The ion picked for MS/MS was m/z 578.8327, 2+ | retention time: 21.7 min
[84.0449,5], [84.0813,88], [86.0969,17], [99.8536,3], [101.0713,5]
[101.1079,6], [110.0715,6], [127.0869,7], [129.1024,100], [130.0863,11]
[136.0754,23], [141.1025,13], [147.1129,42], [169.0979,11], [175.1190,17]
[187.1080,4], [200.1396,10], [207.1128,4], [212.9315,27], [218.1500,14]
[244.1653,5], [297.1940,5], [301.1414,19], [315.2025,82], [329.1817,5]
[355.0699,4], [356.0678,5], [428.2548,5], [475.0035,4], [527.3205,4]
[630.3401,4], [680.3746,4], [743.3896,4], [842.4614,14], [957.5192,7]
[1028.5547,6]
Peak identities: {"84.0449": "imm. E-H2O", "84.0813": "imm. K-NH3", "101.1079": "a1", "129.1024": "y1-H2O", "130.0863": "y1-NH3", "147.1129": "y1", "200.1396": "b2", "218.1500": "y2", "297.1940": "y3-H2O", "315.2025": "y3", "329.1817": "b3", "428.2548": "b4", "527.3205": "b5", "630.3401": "y6", "743.3896": "b7", "842.4614": "b8", "957.5192": "y9", "1028.5547": "y10"}
Match: KAEVVDTVPAK
Confidence: 99%
Elemental formula: C51H89N13O17; Monoisotopic mass: 1155.6499 Da; Explained intensity: 70%; Cleavages seen: 9 of 10; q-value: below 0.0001; Organism: Dreissena polymorpha; Residues the ladder does not order: D6-T7

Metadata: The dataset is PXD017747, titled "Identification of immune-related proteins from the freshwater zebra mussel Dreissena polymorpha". The sample was sourced from Dreissena polymorpha. Proteolytic enzyme: trypsin. Measured on Q Exactive HF.